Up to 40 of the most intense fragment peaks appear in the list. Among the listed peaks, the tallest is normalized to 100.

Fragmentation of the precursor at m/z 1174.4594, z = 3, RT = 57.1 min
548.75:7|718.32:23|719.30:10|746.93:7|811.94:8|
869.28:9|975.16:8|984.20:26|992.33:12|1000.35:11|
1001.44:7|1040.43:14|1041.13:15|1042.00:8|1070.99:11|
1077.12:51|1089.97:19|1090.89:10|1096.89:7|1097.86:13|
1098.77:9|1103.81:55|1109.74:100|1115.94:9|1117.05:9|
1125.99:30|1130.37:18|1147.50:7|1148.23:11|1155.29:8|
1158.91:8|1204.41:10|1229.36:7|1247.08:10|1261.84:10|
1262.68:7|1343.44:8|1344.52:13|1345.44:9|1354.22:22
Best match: [TMT6plex]-AEERNS[Phospho]T[Phospho]DAEEDTEIVDLDS[Phospho]DGPGTSSGR
Estimated confidence: 0.30
Also possible: [TMT6plex]-AEERNS[Phospho]TDAEEDT[Phospho]EIVDLDS[Phospho]DGPGTSSGR, 0.20; [TMT6plex]-AEERNST[Phospho]DAEEDT[Phospho]EIVDLDS[Phospho]DGPGTSSGR, 0.10
Peak labels (top candidate):
548.75:7 "?"|718.32:23 "y8"|719.30:10 "y8+i"|746.93:7 "b10(2+)"|811.94:8 "?"|
869.28:9 "b12(2+)"|975.16:8 "?"|984.20:26 "b14(2+)"|992.33:12 "?"|1000.35:11 "y10"|
1001.44:7 "y10+i"|1040.43:14 "b15(2+)"|1041.13:15 "?"|1042.00:8 "?"|1070.99:11 "y20-H2O(2+)"|
1077.12:51 "?"|1089.97:19 "b16(2+)"|1090.89:10 "?"|1096.89:7 "?"|1097.86:13 "?"|
1098.77:9 "?"|1103.81:55 "?"|1109.74:100 "?"|1115.94:9 "y21(2+)"|1117.05:9 "?"|
1125.99:30 "?"|1130.37:18 "y12-H3PO4"|1147.50:7 "b17(2+)"|1148.23:11 "?"|1155.29:8 "b18-H3PO4(2+)"|
1158.91:8 "?"|1204.41:10 "b18(2+)"|1229.36:7 "?"|1247.08:10 "?"|1261.84:10 "b19(2+)"|
1262.68:7 "?"|1343.44:8 "y13"|1344.52:13 "?"|1345.44:9 "?"|1354.22:22 "?"

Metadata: Source organism: Homo sapiens. Experimental condition: strain: HEK293T; material: cells; extract: phosphopeptide enrichment (Fe-NTA); fraction: 2. Peptides were produced with trypsin as the protease. Instrument and fragmentation method: Orbitrap Fusion Lumos, CID. Fragment m/z values are accurate only to about 0.5.